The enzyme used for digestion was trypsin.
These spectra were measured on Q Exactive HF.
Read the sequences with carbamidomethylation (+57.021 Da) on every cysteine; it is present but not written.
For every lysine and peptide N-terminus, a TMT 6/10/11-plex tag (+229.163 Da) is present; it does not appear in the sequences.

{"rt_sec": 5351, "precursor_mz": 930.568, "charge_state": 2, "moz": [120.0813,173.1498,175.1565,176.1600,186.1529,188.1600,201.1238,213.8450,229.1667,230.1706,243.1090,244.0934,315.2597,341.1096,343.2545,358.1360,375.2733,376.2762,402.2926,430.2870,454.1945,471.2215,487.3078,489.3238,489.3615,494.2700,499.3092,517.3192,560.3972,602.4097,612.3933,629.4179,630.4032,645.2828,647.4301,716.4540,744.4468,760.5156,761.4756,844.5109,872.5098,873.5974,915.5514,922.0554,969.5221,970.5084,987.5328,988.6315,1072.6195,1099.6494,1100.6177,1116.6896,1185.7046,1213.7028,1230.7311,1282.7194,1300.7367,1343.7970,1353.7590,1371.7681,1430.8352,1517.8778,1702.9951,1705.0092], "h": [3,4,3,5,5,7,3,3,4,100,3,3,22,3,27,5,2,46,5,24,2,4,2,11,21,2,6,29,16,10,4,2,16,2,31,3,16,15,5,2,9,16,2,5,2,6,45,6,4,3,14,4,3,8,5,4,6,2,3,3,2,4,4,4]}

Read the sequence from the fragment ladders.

With a charge of 2+, the precursor at m/z 930.568 amounts to 1859.121 Da as a neutral molecule.

y series, read from the C-terminus, starting from water plus a proton (19.018):
y1 376.2762: +357.2584 = K(+229.16)
y2 489.3615: +113.0853 = L/I
y3 560.3972: +71.0357 = A
y4 647.4301: +87.0329 = S
y5 760.5156: +113.0855 = L/I
y6 873.5974: +113.0818 = L/I
y7 988.6315: +115.0341 = D
y8 1116.6896: +128.0581 = Q
y9 1230.7311: +114.0415 = N
y11 1430.8352: +200.1041 = tentatively L/I + S, or T + V, order unknown
y12 1517.8778: +87.0426 = S
Gap between the last y ion and the whole peptide (MH+): 342.25 = L/I with the terminal +229.16

b series, read from the N-terminus, starting from a proton (1.007):
b1 343.2545: +342.2472 = L/I with the terminal +229.16
b2 430.2870: +87.0325 = S
b3 517.3192: +87.0322 = S
b4 630.4032: +113.0840 = L/I
b5 744.4468: +114.0436 = N
b6 872.5098: +128.0630 = Q
b7 987.5328: +115.0230 = D
b8 1100.6177: +113.0849 = L/I
b9 1213.7028: +113.0851 = L/I
b10 1300.7367: +87.0339 = S
b11 1371.7681: +71.0314 = A
Mass difference, last b ion to MH+ minus H2O: 470.35 = tentatively K(+229.16) + L/I, order unknown

The matching sequence is LSSLNQDLLSALK, which has a calculated mass of 1859.113 Da. Caveat: nothing in these steps tells L from I.

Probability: 99%
Annotated peaks: 230.1706 -> intact tag, 376.2762 -> y1, 987.5328 -> b7, 647.4301 -> y4, 517.3192 -> b3, 343.2545 -> b1, 430.2870 -> b2, 315.2597 -> a1, 489.3615 -> y2, 744.4468 -> b5, 873.5974 -> y6, 560.3972 -> y3, 630.4032 -> b4, 760.5156 -> y5, 1100.6177 -> b8, 489.3238 -> a3, 602.4097 -> a4, 872.5098 -> b6, 1213.7028 -> b9, 1300.7367 -> b10, 499.3092 -> b3-H2O, 970.5084 -> b7-NH3, 988.6315 -> y7, 402.2926 -> a2, 358.1360 -> internal-NQD, 922.0554 -> prec-NH3²⁺, 1230.7311 -> y9, 612.3933 -> b4-H2O, 1517.8778 -> y12, 1072.6195 -> a8, 1282.7194 -> b10-H2O, 1116.6896 -> y8, 471.2215 -> internal-LNQD, 1353.7590 -> b11-H2O, 243.1090 -> internal-NQ, 244.0934 -> internal-QD, 1099.6494 -> y8-NH3, 1185.7046 -> a9, 201.1238 -> internal-SL, 1371.7681 -> b11, 716.4540 -> a5, 844.5109 -> a6, 1430.8352 -> y11, 629.4179 -> y4-H2O, 969.5221 -> b7-H2O